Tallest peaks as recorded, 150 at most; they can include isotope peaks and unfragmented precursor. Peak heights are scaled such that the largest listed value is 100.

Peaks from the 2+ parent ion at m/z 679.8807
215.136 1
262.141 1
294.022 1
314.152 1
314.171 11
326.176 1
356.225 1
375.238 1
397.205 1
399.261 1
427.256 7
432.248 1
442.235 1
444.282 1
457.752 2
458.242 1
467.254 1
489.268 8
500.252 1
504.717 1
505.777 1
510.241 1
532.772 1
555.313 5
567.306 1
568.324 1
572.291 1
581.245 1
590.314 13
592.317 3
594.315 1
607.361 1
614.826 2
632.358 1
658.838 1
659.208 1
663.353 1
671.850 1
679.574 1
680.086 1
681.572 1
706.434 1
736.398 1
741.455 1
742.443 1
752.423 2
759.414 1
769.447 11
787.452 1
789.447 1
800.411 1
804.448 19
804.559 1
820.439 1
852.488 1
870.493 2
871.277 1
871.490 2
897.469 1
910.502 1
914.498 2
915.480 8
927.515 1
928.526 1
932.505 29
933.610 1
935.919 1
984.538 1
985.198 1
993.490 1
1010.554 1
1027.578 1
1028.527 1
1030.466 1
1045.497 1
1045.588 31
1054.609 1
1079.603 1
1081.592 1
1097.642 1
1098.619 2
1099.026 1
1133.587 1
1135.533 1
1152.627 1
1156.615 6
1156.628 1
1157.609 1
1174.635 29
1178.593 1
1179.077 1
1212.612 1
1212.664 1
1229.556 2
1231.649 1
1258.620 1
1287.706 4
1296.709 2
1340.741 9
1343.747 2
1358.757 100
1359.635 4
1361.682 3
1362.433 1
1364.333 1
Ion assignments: 262.141: y2, 432.248: y4, 489.268: y5, 590.314: y6, 804.448: y7, 932.505: y8, 1045.588: y9, 1174.635: y10, 1287.706: y11, 314.171: b3, 427.256: b4, 555.313: b5, 769.447: b6, 870.493: b7, 927.515: b8, 984.538: b9, 914.498: y8-H2O, 915.480: y8-NH3, 457.752: y8-H2O++, 458.242: y8-NH3++, 1027.578: y9-H2O, 1156.615: y10-H2O, 752.423: b6-NH3, 852.488: b7-H2O, 1079.603: b10-H2O, 399.261: a4, 741.455: a6, 1358.757: precursor, 928.526: b8 iso1, 1157.609: y10-H2O iso1
Top candidate: ALEIQK(hib)TGGLDK (confidence 0.90)
PTMs: hydroxyisobutyrylation on K6
Chemical formula: C59H103N15O21
Calculated mass: 1357.7453 Da
Precursor mass error: +1.1 ppm
Explained intensity: 81%
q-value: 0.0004
Taxon: Mus musculus
Observed mass: 1357.747 Da
Order not shown by the fragments: D11-K12

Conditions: Source organism: Mus musculus. Experimental condition: material: kidney. Protease: trypsin. Acquisition instrument: timsTOF Pro. Fragment m/z values are singly charged equivalents where a charge could be assigned, and as recorded otherwise.